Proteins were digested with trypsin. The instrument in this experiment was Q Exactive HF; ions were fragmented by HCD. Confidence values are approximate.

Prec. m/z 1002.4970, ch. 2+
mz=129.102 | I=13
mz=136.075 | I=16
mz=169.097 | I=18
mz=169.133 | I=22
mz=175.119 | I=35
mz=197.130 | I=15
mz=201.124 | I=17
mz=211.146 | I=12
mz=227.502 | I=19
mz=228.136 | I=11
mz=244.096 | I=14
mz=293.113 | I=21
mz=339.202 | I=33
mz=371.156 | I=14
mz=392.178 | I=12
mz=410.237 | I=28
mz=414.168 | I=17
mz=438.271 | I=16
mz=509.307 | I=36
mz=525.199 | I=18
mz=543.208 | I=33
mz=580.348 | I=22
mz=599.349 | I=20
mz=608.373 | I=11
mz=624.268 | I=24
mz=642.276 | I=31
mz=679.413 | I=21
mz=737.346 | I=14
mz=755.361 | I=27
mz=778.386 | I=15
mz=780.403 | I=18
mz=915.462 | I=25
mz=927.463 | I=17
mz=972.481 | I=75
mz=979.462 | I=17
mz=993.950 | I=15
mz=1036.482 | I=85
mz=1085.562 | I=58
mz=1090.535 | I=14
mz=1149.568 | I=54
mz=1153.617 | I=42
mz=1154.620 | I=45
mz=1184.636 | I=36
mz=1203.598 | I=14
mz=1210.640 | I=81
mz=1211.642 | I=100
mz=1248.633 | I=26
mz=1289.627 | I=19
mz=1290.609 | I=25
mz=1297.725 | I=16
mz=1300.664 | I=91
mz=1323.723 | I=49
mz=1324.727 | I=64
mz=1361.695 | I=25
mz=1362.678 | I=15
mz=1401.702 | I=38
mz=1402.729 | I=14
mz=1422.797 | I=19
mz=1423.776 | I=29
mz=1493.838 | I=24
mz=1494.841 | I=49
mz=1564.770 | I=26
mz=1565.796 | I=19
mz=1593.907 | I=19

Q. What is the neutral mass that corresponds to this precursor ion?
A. 2002.979 Da, i.e. (m/z − 1.00728) × 2.

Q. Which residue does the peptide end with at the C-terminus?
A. That is arginine (R).

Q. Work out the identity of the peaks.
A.
y10 1300.664
y11 1401.702
y1 175.119
y12 1564.770
y6 780.403
y7 927.463
immonium Y 136.075
b2 244.096
y8 1090.535
y9 1203.598

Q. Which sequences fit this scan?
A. ENPVYTPLYFPEELHR (confidence 0.99)
Likely also present: SYYEVLVLGGGSGGISM(ox)AAR (2+), giving b3 414.168, b4 543.208, b5 642.276, b6 755.361, y8 778.386, y11 979.462, y12 1036.482, y13 1149.568, y14 1248.633